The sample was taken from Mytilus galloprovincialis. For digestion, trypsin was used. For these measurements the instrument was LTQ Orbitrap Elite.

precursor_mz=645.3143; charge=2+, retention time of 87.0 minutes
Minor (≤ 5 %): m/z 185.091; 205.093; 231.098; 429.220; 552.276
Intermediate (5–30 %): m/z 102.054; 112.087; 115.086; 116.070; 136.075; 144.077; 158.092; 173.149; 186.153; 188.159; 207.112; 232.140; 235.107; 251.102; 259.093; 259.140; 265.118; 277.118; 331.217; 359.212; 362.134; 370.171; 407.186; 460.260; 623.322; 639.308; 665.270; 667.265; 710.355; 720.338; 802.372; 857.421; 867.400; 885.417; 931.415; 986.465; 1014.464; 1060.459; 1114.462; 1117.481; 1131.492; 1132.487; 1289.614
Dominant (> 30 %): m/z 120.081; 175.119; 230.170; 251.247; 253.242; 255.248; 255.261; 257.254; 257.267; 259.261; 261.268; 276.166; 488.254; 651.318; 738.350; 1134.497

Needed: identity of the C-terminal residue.
R, arginine.

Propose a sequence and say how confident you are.
#1 [+229.1629]-EEYSFETR (almost certain)

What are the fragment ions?
175.119 y1 | 276.166 y2 | 552.276 y4 | 639.308 y5 | 802.372 y6 | 931.415 y7 | 359.212 b1 | 488.254 b2 | 651.318 b3 | 738.350 b4 | 885.417 b5 | 1014.464 b6 | 158.092 y1-NH3 | 259.140 y2-NH3 | 720.338 b4-H2O | 867.400 b5-H2O | 331.217 a1 | 460.260 a2 | 623.322 a3 | 710.355 a4 | 857.421 a5 | 986.465 a6 | 1289.614 parent | 102.054 immonium E | 112.087 immonium R-NH3 | 120.081 immonium F | 136.075 immonium Y | 230.170 cleaved tag

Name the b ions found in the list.
b1, b2, b3, b4, b5 and b6.

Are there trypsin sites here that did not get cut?
Zero missed sites.